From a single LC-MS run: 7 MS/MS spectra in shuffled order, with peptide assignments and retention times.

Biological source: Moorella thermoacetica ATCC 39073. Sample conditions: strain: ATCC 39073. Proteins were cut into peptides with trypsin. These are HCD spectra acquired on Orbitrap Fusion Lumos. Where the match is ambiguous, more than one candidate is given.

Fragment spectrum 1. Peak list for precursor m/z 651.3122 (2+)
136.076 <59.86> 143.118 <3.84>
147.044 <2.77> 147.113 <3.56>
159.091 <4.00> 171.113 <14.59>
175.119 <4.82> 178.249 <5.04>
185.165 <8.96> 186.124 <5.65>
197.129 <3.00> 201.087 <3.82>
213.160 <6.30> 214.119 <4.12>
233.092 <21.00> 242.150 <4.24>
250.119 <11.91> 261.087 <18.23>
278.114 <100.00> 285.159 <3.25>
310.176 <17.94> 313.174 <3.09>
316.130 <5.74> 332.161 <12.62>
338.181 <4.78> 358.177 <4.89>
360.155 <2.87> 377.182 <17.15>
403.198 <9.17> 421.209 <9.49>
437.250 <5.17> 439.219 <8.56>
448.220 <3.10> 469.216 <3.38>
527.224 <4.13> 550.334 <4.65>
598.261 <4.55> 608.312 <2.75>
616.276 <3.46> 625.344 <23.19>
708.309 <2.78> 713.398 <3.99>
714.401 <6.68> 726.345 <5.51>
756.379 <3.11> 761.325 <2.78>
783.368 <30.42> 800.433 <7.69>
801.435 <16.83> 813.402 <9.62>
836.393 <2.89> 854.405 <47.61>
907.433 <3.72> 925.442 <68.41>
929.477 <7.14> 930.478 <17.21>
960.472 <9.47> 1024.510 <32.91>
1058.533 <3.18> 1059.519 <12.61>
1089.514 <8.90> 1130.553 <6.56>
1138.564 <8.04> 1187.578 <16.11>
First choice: YNVAAGTWEYK
Match probability: 0.99
Fragment assignments:
136.076	Y immonium
147.113	y1
159.091	W immonium
186.124	NV-CO internal
214.119	NV internal
250.119	a2
261.087	b2-NH3
278.114	b2
285.159	NVA internal
310.176	y2
316.130	WE internal
360.155	b3-NH3
377.182	b3
421.209	y3-H2O
439.219	y3
448.220	b4
726.345	y5
783.368	y6
836.393	y7-H2O
854.405	y7
907.433	y8-H2O
925.442	y8
1024.510	y9
1138.564	y10
Likely interfering peptide: LGAEESYIVYR/2 at m/z 650.33, with b2 171.113, y1 175.119, b3 242.150, y2 338.181, y3 437.250, y4 550.334, y5 713.398, y6 800.433, y7 929.477
Eluted at 56.5 min

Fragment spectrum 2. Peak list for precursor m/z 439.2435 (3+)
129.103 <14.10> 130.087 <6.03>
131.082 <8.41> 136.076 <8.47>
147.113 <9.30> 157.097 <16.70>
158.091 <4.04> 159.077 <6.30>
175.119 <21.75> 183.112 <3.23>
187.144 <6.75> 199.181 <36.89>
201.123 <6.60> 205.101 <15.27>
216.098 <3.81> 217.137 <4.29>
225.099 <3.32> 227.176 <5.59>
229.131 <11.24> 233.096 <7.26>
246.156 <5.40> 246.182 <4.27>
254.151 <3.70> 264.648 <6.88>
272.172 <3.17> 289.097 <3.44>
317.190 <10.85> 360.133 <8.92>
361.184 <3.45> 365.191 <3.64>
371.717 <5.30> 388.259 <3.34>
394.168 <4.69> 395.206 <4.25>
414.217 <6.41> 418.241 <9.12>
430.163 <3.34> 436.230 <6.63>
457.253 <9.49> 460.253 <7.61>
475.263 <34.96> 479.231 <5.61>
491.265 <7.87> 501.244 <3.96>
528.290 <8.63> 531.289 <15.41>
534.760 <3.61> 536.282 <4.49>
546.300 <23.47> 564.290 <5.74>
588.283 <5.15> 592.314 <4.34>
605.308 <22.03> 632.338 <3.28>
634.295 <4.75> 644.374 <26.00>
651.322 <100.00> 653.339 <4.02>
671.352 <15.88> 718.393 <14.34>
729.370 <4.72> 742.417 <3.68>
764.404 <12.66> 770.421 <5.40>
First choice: YLHSLGVAGTAAR
Match probability: 0.99
Fragment assignments:
136.076	Y immonium
158.091	y1-NH3
175.119	y1
229.131	y2-NH3
246.156	y2
264.648	y6-H2O(2+)
317.190	y3
395.206	HSLG internal
414.217	b3
418.241	y4
457.253	y5-H2O
475.263	y5
491.265	b10-H2O(2+)
501.244	b4
528.290	y6-H2O
546.300	y6
653.339	b6-H2O
671.352	b6
770.421	b7
Eluted at 28.1 min

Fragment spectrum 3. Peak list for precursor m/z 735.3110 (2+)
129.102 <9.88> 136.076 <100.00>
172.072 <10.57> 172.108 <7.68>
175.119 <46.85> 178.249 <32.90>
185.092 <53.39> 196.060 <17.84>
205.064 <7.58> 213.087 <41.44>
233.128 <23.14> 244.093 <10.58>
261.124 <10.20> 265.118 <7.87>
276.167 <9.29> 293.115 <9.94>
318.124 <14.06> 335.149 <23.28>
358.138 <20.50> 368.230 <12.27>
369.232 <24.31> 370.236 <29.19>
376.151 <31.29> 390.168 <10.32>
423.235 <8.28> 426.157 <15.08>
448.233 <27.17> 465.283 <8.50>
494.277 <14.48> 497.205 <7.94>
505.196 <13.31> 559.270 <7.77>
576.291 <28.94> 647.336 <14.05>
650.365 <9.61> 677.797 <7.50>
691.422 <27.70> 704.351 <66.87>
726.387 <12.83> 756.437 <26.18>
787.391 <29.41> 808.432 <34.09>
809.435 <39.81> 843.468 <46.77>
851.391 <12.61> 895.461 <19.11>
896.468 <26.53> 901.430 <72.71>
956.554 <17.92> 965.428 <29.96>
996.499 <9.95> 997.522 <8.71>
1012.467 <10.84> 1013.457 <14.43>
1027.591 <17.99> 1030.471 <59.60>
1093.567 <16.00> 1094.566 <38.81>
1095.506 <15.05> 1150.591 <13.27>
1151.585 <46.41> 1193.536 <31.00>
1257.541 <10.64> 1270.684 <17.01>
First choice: DPYENM[+15.9949]GAQLC[+57.0215]R
Match probability: 0.99
Fragment assignments:
136.076	Y immonium
175.119	y1
185.092	a2
213.087	b2
318.124	y2-NH3
335.149	y2
358.138	b3-H2O
376.151	b3
390.168	PYE internal
448.233	y3
505.196	b4
559.270	y4-NH3
576.291	y4
647.336	y5
677.797	y11(2+)
704.351	y6
787.391	y7-CH4SO
851.391	y7
901.430	y8-CH4SO
965.428	y8
1030.471	y9-CH4SO
1193.536	y10-CH4SO
1257.541	y10
Likely interfering peptide: QAGGEAISPVASQVR/2 at m/z 735.39, with y7 756.437, y8 843.468, y9 956.554, y10 1027.591, y13 1270.684
Eluted at 33.0 min

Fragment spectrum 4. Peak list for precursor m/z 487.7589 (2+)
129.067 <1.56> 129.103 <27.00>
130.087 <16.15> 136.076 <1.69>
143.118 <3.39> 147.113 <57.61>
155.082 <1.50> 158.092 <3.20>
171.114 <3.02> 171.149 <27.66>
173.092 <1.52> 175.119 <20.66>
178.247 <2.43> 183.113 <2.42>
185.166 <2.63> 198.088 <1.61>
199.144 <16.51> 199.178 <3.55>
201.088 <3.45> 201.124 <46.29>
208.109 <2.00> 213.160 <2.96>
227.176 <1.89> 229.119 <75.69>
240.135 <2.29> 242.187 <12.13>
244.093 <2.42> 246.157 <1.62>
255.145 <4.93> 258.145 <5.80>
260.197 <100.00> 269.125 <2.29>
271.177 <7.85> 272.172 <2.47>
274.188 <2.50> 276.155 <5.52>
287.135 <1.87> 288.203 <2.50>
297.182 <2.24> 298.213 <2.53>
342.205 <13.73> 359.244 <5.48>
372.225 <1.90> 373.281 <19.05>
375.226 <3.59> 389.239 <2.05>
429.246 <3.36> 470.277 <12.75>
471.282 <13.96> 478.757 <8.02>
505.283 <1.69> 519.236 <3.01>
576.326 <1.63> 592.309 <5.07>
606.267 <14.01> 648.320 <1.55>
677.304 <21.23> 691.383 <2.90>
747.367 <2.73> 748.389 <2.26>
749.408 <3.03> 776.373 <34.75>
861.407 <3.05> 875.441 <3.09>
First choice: VVVASC[+57.0215]SPR
Match probability: 0.99
Fragment assignments:
158.092	y1-NH3
171.149	a2
175.119	y1
199.144	b2
240.135	VAS-H2O internal
255.145	y2-NH3
258.145	VAS internal
272.172	y2
298.213	b3
478.757	prec-H2O(2+)
519.236	y4
606.267	y5
677.304	y6
776.373	y7
875.441	y8
Eluted at 15.7 min

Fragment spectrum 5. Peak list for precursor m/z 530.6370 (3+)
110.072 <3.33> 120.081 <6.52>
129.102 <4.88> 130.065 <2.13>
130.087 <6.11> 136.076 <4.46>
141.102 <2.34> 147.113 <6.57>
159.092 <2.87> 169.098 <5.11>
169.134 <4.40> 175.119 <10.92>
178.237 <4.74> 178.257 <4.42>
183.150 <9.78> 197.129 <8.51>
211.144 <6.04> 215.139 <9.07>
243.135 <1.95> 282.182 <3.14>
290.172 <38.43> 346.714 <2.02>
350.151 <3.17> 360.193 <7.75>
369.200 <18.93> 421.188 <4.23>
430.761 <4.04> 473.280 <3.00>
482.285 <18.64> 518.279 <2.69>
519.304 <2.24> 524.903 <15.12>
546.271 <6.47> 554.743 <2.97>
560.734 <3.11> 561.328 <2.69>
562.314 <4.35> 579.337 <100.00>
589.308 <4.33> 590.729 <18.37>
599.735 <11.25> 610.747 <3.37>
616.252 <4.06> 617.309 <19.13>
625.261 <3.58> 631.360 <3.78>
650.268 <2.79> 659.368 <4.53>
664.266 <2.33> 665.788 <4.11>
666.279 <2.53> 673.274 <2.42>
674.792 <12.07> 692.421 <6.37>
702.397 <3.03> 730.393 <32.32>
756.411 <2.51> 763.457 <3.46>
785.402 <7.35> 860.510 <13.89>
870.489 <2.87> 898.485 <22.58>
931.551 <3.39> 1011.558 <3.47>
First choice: IPVYWAPALPLGHR
Match probability: 0.99
Fragment assignments:
110.072	H immonium
136.076	Y immonium
141.102	AP-CO internal
159.092	W immonium
169.098	AP internal
169.134	PV-CO internal
175.119	y1
183.150	a2
197.129	PV internal
211.144	b2
282.182	PAL internal
290.172	y5(2+)
346.714	y6(2+)
350.151	YW internal
360.193	PVY internal
369.200	y3
421.188	YWA internal
430.761	y8(2+)
473.280	b4
482.285	y4
546.271	PVYW internal
562.314	y5-NH3
579.337	y5
617.309	PVYWA internal
692.421	y6
702.397	a6
730.393	b6
763.457	y7
860.510	y8
870.489	a8
898.485	b8
931.551	y9
1011.558	b9
Eluted at 83.9 min

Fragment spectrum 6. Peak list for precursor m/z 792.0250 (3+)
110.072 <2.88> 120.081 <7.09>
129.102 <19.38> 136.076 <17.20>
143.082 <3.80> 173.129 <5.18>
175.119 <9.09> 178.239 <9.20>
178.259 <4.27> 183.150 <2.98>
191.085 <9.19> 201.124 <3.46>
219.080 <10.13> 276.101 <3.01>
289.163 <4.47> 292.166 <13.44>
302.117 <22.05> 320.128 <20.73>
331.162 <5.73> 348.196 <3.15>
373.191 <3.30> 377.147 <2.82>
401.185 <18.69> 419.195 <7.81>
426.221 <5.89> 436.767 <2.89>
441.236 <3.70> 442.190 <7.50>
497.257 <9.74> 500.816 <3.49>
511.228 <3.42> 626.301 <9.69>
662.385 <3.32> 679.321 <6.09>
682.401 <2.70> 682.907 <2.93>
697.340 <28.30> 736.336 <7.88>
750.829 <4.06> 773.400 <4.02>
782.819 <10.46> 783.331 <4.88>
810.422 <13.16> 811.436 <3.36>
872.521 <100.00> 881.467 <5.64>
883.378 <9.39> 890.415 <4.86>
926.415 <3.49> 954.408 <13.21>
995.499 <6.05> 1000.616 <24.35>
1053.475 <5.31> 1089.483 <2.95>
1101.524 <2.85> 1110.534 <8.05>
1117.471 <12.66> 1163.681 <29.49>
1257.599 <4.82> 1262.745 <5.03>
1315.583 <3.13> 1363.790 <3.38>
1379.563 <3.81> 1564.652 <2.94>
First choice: [-17.0265]-QENRPAGM[+15.9949]AYFDNALAEAHGGR
Match probability: 0.99
Fragment assignments:
110.072	H immonium
120.081	F immonium
136.076	Y immonium
175.119	y1
276.101	AGM[+15.9949] internal
289.163	y3
331.162	b6-H2O(2+)
377.147	FDN internal
426.221	y4
441.236	y9(2+)
442.190	b8(2+)
497.257	y5
511.228	b4
626.301	y6
679.321	b6
697.340	y7
736.336	b7
782.819	b14(2+)
810.422	y8
881.467	y9
883.378	b8
890.415	b9-CH4SO
926.415	a9
954.408	b9
995.499	y10
1053.475	b10-CH4SO
1089.483	a10
1110.534	y11
1117.471	b10
1257.599	y12
1379.563	b12
1564.652	b14
Eluted at 64.3 min

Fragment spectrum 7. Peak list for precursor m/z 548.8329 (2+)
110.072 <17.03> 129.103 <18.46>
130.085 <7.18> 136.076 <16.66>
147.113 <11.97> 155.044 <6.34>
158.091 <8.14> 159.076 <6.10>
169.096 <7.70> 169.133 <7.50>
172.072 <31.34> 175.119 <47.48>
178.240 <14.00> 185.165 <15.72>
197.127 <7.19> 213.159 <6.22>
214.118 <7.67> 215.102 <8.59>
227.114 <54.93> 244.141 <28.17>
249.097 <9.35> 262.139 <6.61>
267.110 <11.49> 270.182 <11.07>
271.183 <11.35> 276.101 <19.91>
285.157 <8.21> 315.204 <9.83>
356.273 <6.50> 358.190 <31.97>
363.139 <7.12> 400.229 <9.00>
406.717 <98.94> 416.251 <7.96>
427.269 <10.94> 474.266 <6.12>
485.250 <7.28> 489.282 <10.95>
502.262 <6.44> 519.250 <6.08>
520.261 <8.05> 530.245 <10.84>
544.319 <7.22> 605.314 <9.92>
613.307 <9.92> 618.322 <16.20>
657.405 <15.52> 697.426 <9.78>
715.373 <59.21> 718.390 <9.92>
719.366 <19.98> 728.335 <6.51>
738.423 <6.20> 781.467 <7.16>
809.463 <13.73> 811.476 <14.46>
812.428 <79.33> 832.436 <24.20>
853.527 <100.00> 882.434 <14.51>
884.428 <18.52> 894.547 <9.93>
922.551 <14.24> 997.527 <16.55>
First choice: SRPVIANALR
Match probability: 0.99
Fragment assignments:
158.091	y1-NH3
175.119	y1
227.114	b2-NH3
244.141	b2
427.269	y8(2+)
544.319	y5
657.405	y6
738.423	b7
781.467	a8
809.463	b8
853.527	y8
894.547	a9
922.551	b9
Likely interfering peptide: GNLPPEATAAR/2 at m/z 548.79, with b2 172.072, b3 285.157, y5 489.282, y6 618.322, y7 715.373, y8 812.428
Eluted at 22.5 min